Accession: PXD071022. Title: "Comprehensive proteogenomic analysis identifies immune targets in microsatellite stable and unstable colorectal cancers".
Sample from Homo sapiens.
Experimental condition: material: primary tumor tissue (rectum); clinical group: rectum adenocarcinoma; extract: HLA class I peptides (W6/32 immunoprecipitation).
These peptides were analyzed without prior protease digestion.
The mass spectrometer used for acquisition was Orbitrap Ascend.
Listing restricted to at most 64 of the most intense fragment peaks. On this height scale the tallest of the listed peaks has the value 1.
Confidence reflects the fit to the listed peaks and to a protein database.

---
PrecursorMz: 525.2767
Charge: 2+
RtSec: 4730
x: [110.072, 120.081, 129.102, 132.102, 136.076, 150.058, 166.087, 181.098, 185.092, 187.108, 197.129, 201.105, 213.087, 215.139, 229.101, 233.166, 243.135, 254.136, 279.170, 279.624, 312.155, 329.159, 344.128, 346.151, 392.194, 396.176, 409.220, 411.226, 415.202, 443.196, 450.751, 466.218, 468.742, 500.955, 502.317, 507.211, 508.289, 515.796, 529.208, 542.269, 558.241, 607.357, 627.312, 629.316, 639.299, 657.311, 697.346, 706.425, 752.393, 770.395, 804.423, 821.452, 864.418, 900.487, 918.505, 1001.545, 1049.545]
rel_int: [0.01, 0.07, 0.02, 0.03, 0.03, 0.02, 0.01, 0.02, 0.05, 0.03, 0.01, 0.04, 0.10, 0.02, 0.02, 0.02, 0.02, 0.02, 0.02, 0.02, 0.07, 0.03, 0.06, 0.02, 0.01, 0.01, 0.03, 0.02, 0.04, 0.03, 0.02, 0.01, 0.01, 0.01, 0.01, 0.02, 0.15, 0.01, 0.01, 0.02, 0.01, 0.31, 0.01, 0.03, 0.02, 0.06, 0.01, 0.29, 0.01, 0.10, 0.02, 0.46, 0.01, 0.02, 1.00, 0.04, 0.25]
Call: MPDVVVRSF (99%)
Mods: none
Elemental formula: C47H76N12O13S
Precursor mass error: +1.2 ppm
Bonds covered: 7 of 8
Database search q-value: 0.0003
Protein: Mediator of RNA polymerase II transcription subunit 27 (MED27, Q6P2C8)
Residues: 258-266
Species: Homo sapiens
Order taken from the database: R7-S8
Peak identities: 120.081 = immonium F; 166.087 = y1+; 185.092 = int PD-CO; 201.105 = a2+; 213.087 = int PD; 229.101 = b2+; 312.155 = int PDV; 344.128 = b3+; 392.194 = y3-NH3+; 409.220 = y3+; 411.226 = y7++; 415.202 = a4+; 443.196 = b4+; 450.751 = y8-H2O++; 508.289 = y4+; 542.269 = b5+; 607.357 = y5+; 706.425 = y6+; 804.423 = y7-NH3+; 821.452 = y7+; 900.487 = y8-H2O+; 918.505 = y8+; 1049.545 = precursor+